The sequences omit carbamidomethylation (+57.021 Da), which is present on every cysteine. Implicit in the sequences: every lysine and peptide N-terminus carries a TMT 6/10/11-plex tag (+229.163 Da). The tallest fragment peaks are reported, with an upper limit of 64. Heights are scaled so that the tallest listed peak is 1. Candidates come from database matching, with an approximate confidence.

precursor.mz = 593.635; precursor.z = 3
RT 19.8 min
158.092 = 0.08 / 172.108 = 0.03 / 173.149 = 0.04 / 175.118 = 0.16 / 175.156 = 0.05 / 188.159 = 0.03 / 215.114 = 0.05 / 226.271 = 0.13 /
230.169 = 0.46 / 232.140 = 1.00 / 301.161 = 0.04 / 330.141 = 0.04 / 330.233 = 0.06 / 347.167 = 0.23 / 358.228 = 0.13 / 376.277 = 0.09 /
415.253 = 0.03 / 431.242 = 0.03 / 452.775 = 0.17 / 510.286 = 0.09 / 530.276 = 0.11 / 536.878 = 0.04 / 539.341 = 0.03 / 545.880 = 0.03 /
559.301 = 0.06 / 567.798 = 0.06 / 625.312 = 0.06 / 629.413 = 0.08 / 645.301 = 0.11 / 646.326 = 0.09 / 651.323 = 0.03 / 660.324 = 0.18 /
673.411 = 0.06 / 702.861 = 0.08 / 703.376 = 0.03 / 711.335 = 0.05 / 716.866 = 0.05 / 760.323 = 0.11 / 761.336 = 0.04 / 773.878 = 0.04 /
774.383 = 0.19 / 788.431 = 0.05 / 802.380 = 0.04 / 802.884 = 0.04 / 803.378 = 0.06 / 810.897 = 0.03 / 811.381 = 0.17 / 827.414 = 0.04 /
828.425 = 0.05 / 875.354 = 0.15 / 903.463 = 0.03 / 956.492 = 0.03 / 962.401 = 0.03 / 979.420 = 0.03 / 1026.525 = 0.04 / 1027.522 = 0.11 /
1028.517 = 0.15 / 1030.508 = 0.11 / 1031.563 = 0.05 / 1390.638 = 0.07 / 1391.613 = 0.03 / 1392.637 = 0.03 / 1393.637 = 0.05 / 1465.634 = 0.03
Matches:
#1 QGDDDDSKIN(+0.98)GR (confidence 99%)
Modifications: deamidation on N10
Calculated monoisotopic mass: 1777.8848 Da
Share of listed intensity explained: 62%
Backbone bonds with an ion: 10 of 11
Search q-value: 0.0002
From protein: Pumilio homolog 2 (PUM2, Q8TB72)
Residues: 148-159
Taxon: Homo sapiens
Peak annotations: 158.092 -> y1-NH3, 175.118 -> y1, 215.114 -> y2-NH3, 230.169 -> intact tag, 232.140 -> y2, 330.141 -> y3-NH3, 330.233 -> a1, 347.167 -> y3, 358.228 -> b1, 415.253 -> b2, 452.775 -> y6 2+, 510.286 -> y7 2+, 530.276 -> b3, 567.798 -> y8 2+, 625.312 -> y9 2+, 645.301 -> b4, 651.323 -> b8-H2O 2+, 660.324 -> b8 2+, 711.335 -> y11 2+, 716.866 -> b9 2+, 760.323 -> b5, 774.383 -> b10 2+, 802.884 -> b11 2+, 875.354 -> b6

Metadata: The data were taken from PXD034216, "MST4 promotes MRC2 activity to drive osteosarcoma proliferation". The sample comes from Homo sapiens. The sample: strain: SaOS-2; material: osteosarcoma cells; tmt mix: MST4 overexpression and empty vector control, three replicates each. Protease: trypsin. Fragmentation: HCD; instrument: Orbitrap Fusion.